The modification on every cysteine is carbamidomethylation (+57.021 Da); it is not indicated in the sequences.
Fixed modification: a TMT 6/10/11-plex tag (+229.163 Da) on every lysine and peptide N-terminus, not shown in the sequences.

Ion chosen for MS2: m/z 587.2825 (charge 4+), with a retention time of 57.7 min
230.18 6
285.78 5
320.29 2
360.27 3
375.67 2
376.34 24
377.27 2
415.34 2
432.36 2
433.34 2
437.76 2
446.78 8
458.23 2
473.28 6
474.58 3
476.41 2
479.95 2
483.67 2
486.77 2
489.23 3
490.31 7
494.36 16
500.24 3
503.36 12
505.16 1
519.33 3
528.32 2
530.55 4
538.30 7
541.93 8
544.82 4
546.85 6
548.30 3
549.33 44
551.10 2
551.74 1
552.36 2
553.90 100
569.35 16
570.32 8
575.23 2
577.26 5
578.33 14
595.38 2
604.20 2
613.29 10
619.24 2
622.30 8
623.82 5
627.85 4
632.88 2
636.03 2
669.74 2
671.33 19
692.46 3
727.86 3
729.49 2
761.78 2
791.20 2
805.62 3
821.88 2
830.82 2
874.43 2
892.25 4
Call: M[+15.9949]EIGDTLSTAEESS[+79.9663]PPK, 95%
Formula: C90[13C]8H163N20[15N]2O39PS
Theoretical neutral mass: 2345.1115 Da
Error: -4.5 ppm
Backbone bonds with an ion: 8 of 16
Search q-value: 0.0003
Protein match: Histone-lysine N-methyltransferase SETD2 (SETD2, Q9BYW2)
Location: 118-134
Annotation:
230.18 6 none
285.78 5 none
320.29 2 none
360.27 3 none
375.67 2 none
376.34 24 y1
377.27 2 none
415.34 2 none
432.36 2 none
433.34 2 none
437.76 2 none
446.78 8 b6^2
458.23 2 none
473.28 6 y2
474.58 3 none
476.41 2 none
479.95 2 none
483.67 2 none
486.77 2 none
489.23 3 none
490.31 7 none
494.36 16 none
500.24 3 none
503.36 12 b7^2
505.16 1 none
519.33 3 none
528.32 2 none
530.55 4 none
538.30 7 none
541.93 8 y7^2
544.82 4 none
546.85 6 b8^2
548.30 3 none
549.33 44 none
551.10 2 none
551.74 1 none
552.36 2 none
553.90 100 none
569.35 16 none
570.32 8 none
575.23 2 none
577.26 5 y8^2
578.33 14 none
595.38 2 none
604.20 2 none
613.29 10 none
619.24 2 none
622.30 8 y10-98^2
623.82 5 none
627.85 4 y9^2
632.88 2 none
636.03 2 none
669.74 2 none
671.33 19 y10^2
692.46 3 none
727.86 3 y11^2
729.49 2 none
761.78 2 b12^2
791.20 2 none
805.62 3 none
821.88 2 none
830.82 2 none
874.43 2 b6-18
892.25 4 b6

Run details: The sample originates from Homo sapiens. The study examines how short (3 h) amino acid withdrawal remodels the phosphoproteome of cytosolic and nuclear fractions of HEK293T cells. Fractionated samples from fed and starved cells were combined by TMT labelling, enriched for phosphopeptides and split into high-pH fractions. The sample: strain: HEK293T; material: cells; extract: phosphopeptide enrichment (Fe-NTA); fraction: 4. Proteins were digested with trypsin. Instrument used: Orbitrap Fusion Lumos. Fragmentation used: CID. Fragment m/z values are accurate only to about 0.5.